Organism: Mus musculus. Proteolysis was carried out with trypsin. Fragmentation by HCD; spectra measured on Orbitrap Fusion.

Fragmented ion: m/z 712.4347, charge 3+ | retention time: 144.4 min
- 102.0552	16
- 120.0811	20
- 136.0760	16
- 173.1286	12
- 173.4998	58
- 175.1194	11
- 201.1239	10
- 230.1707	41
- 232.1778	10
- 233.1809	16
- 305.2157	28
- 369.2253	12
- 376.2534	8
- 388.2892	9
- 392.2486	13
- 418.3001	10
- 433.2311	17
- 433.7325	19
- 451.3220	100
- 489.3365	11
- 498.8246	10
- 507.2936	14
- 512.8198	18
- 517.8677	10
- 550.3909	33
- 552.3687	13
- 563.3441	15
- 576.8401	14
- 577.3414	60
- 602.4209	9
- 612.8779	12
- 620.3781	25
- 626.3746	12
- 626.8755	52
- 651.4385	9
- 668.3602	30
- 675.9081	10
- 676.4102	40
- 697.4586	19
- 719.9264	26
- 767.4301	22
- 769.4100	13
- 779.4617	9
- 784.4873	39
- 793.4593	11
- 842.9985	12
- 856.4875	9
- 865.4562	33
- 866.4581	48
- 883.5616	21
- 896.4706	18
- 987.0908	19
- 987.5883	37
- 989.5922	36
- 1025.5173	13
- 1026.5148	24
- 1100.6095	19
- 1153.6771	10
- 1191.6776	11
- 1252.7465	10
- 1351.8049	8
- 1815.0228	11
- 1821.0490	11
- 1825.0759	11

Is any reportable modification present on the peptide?
Yes, as follows: a TMTpro tag on the N-terminus, a TMTpro tag on K2 and a TMTpro tag on K11.

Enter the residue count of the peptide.
Its length is 11 residues.

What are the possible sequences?
(+304.21)-SK(+304.21)AEEVVSFVK(+304.21)
Certainty: almost certain

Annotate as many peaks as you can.
m/z 451.3220: y1
m/z 550.3909: y2
m/z 697.4586: y3
m/z 784.4873: y4
m/z 883.5616: y5
m/z 392.2486: b1
m/z 512.8198: b4^2
m/z 1153.6771: b5
m/z 577.3414: b5^2
m/z 1252.7465: b6
m/z 626.8755: b6^2
m/z 1351.8049: b7
m/z 676.4102: b7^2
m/z 719.9264: b8^2
m/z 793.4593: b9^2
m/z 842.9985: b10^2
m/z 102.0552: imm. E
m/z 120.0811: imm. F
m/z 305.2157: cleaved tag
Another precursor seems to contribute: (+304.21)-SFEVEEIEPPNSTPPR (3+), giving y1 175.1194, y3 369.2253, b3 668.3602, b4 767.4301, y8 865.4562, b5 896.4706, b6 1025.5173